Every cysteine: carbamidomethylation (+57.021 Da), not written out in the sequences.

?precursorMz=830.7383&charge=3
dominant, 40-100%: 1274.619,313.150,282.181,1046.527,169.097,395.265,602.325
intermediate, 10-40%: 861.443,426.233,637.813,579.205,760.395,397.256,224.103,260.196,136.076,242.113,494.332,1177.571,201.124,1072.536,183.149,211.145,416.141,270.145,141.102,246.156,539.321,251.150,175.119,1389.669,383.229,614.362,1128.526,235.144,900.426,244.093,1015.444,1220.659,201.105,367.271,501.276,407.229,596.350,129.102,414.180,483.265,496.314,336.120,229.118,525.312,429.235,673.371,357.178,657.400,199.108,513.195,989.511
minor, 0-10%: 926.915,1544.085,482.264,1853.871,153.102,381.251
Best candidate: [Carbamyl]-TPALIVYGDQDPMGQTSFEHLK
Estimated confidence: almost certain, 99%
Formula: C110H168N28O36S | Theoretical neutral mass: 2489.1897 Da | Mass error: +1.4 ppm | Backbone bonds with an ion: 15 of 21 | Taxon: Homo sapiens | Neutral mass: 2489.193 Da | Residues the ladder does not order: T1-P2, Y7-Q10, F18-E19, L21-K22
Peak assignments:
y2+ +LK: 260.196
y3+ +H: 397.256
y5+ +FE: 673.371
y6+ +S: 760.395
y7+ +T: 861.443
y8+ +Q: 989.511
y9+ +G: 1046.527
y10+ +M: 1177.571
y11+ +P: 1274.619
y11++: 637.813
y12+ +D: 1389.669
y16++: 926.915
b2+ +[Carbamyl]-TP: 242.113
b3+ +A: 313.150
b4+ +L: 426.233
b5+ +I: 539.321
y1-H2O+: 129.102
b2-H2O+: 224.103
internal PA-CO: 141.102
internal PA: 169.097
internal DQ: 244.093
internal HL: 251.150
internal PAL: 282.181
internal YGD: 336.120
internal PALI: 395.265
internal FEH: 414.180
internal GDQD: 416.141
internal PALIV: 494.332
internal PALIVY: 657.400
imm Y: 136.076

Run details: In terms of species, the sample is from Homo sapiens. Experimental condition: clinical group: histologically normal; time: adult; material: monocytes; extract: basic reversed-phase peptide fractionation; method: basic reversed-phase fractionation, LTQ Orbitrap Elite; fraction: 27. The digesting enzyme was trypsin. Spectra were acquired by HCD fragmentation.